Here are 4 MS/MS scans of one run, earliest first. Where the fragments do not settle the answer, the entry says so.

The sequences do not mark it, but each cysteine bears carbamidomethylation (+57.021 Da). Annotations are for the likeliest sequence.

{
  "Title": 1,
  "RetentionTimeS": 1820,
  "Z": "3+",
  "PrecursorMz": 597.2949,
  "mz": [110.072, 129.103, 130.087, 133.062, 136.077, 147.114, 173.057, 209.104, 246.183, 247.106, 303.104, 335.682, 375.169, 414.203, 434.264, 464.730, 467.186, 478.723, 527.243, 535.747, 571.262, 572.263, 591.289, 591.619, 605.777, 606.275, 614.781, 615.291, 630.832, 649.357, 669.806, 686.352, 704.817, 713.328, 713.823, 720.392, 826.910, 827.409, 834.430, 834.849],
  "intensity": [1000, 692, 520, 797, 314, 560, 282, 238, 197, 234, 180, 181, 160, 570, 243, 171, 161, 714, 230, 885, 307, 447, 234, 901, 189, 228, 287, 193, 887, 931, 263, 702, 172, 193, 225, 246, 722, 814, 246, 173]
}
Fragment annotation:
110.07 → imm H
129.10 → y1-H2O
130.09 → y1-NH3
147.11 → y1
209.10 → b2
246.18 → y2
414.20 → b6++
434.26 → y4
478.72 → b7++
535.75 → b8++
571.26 → b9++
591.29 → prec-H2O+++
591.62 → prec-NH3+++
605.78 → b10-H2O++
606.28 → b10-NH3++
614.78 → b10++
649.36 → y6
669.81 → b11-H2O++
704.82 → y12-NH3++
713.82 → b12-NH3++
720.39 → y7
826.91 → y14++
827.41 → b6
834.43 → y8
Candidate peptides:
1. HARWFEENASQSTVK (confidence 99%)
Matched intensity: 68%
Bond coverage: 10 of 14

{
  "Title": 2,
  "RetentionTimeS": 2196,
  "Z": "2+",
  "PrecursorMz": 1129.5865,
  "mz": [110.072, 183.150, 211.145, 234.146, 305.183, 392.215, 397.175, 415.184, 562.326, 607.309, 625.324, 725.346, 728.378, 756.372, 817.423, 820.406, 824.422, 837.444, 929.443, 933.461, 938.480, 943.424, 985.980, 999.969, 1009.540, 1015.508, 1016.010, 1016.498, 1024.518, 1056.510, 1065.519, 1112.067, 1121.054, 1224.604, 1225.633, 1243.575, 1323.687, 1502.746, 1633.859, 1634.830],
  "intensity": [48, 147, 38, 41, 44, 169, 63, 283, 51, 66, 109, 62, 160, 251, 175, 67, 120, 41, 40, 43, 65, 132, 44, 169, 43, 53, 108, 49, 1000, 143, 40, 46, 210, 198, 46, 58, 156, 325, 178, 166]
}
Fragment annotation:
183.15 → a2
211.15 → b2
234.15 → y2
305.18 → y3
392.22 → y4
415.18 → internal PSTE
562.33 → y6
607.31 → b6-H2O
625.32 → b6
817.42 → y17++
820.41 → y9-NH3
837.44 → y9
938.48 → y10
1009.54 → y11
1015.51 → y21-H2O++
1016.01 → y21-NH3++
1024.52 → y21++
1121.05 → prec-NH3++
1224.60 → y13
1323.69 → y14
1633.86 → y17
Candidate peptides:
1. PIPSTEPNVVSQATSSTAVSASK (confidence 90%)
Matched intensity: 62%
Bond coverage: 11 of 22

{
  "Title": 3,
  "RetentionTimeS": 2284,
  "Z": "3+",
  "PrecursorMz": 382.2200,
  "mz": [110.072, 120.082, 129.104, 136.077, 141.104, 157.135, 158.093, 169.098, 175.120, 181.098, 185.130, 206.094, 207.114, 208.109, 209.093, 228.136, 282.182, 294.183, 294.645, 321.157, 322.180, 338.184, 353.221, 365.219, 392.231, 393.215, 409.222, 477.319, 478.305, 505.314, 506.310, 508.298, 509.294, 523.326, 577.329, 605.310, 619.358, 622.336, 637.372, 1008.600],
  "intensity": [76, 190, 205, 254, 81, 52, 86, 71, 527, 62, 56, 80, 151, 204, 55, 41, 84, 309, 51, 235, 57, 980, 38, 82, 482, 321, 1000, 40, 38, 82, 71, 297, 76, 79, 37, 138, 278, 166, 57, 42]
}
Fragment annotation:
136.08 → imm Y
157.14 → internal LA-CO
158.09 → y1-NH3
175.12 → y1
185.13 → internal LA
208.11 → b2-H2O
209.09 → b2-NH3
228.14 → internal LN
282.18 → internal PLA
321.16 → y2-NH3
322.18 → b3-NH3
338.18 → y2
392.23 → b4-H2O
393.22 → b4-NH3
409.22 → y3
505.31 → b5-H2O
508.30 → y4
523.33 → b5
605.31 → y5-NH3
619.36 → b6-H2O
622.34 → y5
637.37 → b6
Candidate peptides:
1. QPLALNVAYR (confidence 90%)
Matched intensity: 76%
Bond coverage: 5 of 9

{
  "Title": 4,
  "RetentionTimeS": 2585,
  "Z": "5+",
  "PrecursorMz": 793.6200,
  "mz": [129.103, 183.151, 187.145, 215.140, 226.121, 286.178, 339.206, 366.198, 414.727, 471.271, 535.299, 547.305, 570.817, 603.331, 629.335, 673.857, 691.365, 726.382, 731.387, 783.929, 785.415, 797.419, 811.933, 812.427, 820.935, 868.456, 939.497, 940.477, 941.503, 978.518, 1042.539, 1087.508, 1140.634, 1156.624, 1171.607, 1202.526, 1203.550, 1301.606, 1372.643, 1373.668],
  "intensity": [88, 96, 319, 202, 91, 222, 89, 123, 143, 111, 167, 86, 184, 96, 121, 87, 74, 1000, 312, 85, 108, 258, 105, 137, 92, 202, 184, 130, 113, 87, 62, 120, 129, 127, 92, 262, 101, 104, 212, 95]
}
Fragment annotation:
129.10 → y1-H2O
187.15 → internal LT-CO
215.14 → internal LT
226.12 → internal QP
286.18 → internal LTA
339.21 → internal IQP
366.20 → b7++
414.73 → b8++
471.27 → b9++
535.30 → b10++
570.82 → b11++
603.33 → b6
629.34 → y5
726.38 → y6
731.39 → b7
797.42 → y7
868.46 → y8
939.50 → y9
1140.63 → b11
Candidate peptides:
1. SPHPAIQPLQAPQPAVHVQGQEPLTASMLAAAPPQEQK isolated at M+1 (confidence 75%)

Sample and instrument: The sample derives from Homo sapiens. The proteins were cleaved with trypsin. Tandem mass spectra were obtained by HCD.